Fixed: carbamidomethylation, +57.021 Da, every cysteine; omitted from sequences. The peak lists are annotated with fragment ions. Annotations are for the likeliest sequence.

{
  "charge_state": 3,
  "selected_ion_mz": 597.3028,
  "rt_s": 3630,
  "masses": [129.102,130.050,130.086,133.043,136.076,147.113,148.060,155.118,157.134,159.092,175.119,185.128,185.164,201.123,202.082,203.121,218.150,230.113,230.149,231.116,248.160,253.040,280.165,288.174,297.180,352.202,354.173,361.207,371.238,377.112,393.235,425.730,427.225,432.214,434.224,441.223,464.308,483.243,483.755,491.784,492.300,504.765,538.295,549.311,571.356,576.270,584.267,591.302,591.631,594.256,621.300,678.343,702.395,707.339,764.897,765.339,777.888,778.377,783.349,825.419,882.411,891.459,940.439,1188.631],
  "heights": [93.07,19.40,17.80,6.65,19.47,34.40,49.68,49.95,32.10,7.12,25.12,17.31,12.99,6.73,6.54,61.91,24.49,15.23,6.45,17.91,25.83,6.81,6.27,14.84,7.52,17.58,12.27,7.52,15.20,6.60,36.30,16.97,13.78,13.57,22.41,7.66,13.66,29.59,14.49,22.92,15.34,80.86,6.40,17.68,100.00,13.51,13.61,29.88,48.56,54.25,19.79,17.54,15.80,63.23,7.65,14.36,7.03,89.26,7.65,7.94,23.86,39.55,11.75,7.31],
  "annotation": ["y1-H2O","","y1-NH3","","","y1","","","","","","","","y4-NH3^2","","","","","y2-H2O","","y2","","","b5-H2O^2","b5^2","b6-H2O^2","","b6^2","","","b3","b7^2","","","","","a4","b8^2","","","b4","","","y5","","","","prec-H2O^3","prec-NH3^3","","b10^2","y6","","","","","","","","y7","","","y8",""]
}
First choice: RVHVTQEDFEMAVTK
Confidence in the match: 99%
Competing matches: -
Mods: none | Chemical formula: C77H124N22O25S | Monoisotopic mass: 1788.8829 Da | Intensity explained: 32% | Cleavages seen: 10 of 14 | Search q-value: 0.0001 | Source protein: 26S proteasome regulatory subunit 8 (NEMVEDRAFT_v1g196829, A7RGH4) | Taxon: Nematostella vectensis | Neutral mass: 1788.887 Da | Residues whose order the peaks leave open: R1-H3, M11-V13

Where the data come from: The specimen is from Nematostella vectensis. Peptides were generated by digestion with trypsin. Peptides were fragmented with HCD and the spectra were recorded on Q Exactive.